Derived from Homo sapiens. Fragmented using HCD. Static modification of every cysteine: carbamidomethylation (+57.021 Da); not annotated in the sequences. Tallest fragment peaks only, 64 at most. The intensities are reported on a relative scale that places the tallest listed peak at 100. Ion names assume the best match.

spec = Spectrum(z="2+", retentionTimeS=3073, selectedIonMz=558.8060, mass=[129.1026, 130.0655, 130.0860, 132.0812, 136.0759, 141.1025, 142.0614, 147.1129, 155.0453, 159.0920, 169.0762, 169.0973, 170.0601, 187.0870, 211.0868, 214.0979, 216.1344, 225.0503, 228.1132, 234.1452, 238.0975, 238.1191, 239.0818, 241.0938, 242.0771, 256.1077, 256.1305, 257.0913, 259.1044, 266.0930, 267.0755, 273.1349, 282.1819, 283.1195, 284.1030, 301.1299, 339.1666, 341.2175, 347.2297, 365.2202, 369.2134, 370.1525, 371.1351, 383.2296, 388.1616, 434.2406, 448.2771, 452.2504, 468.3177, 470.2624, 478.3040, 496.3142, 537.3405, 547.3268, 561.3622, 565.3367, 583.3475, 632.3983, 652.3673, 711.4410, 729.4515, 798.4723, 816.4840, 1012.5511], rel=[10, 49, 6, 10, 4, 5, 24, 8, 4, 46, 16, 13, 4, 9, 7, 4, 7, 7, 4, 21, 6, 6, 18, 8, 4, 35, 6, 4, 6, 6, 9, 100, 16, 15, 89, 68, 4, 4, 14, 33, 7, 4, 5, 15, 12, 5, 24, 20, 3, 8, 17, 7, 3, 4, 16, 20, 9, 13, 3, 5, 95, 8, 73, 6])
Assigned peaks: y1 +K at 147.1129, y2 +S at 234.1452, y3 +I at 347.2297, y4 +T at 448.2771, y5 +L at 561.3622, y6 +A at 632.3983, y7 +P at 729.4515, y8 +S at 816.4840, b2 +NW at 301.1299, b3 +S at 388.1616, y1-H2O at 129.1026, y1-NH3 at 130.0860, y2-H2O at 216.1344, y7-H2O at 711.4410, y8-H2O at 798.4723, b2-H2O at 283.1195, b2-NH3 at 284.1030, b3-H2O at 370.1525, b3-NH3 at 371.1351, a2 at 273.1349, int. PA-CO at 141.1025, int. PA at 169.0973, int. SPA-H2O at 238.1191, int. SPA at 256.1305, int. PAL at 282.1819, int. SPAL at 369.2134, int. PALT at 383.2296, int. PALTI at 496.3142, int. PALTIS at 583.3475, W immonium at 159.0920
Putative peptide: NWSPALTISK [0.99]
Calculated mass: 1115.5975 Da; Precursor mass error: -0.1 ppm; Share of listed intensity explained: 66%; Bond coverage: 8 of 9